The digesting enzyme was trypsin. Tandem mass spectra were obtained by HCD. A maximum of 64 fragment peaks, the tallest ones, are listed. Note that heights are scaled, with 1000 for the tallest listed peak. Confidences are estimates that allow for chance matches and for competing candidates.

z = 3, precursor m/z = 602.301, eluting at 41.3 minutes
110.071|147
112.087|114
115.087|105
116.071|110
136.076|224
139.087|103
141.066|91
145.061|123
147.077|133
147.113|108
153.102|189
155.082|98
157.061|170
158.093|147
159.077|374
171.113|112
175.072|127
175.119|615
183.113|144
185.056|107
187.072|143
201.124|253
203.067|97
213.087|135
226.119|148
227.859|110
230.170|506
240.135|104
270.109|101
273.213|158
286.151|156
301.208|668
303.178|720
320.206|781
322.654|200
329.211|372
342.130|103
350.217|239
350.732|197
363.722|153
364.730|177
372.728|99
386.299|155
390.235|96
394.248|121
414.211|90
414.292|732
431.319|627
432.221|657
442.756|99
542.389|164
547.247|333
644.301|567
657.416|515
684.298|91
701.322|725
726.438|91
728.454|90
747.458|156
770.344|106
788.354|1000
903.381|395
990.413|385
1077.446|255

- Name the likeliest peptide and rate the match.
  ALK[TMT6plex]DASSDSGPDEQR (confidence 99%)

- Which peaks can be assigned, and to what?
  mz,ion
112.087,imm. R-17
141.066,internal AS-18
145.061,internal SG
147.077,internal SS-28
155.082,internal GP
157.061,internal SS-18
158.093,y1-17
159.077,internal AS
175.072,internal SS
175.119,y1
185.056,internal SD-18
187.072,internal DA
203.067,internal SD
213.087,internal PD
230.170,whole tag
270.109,internal GPD
286.151,y2-17
303.178,y2
320.206,b4-18(2+)
322.654,y5(2+)
329.211,b4(2+)
342.130,internal PDE
364.730,b5(2+)
414.211,y3-18
432.221,y3
442.756,b7-18(2+)
542.389,b3
547.247,y4
644.301,y5
657.416,b4
684.298,y6-17
701.322,y6
728.454,b5
770.344,y7-18
788.354,y7
903.381,y8
990.413,y9
1077.446,y10

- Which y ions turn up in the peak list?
  y1, y2, y3, y4, y5, y6, y7, y8, y9 and y10.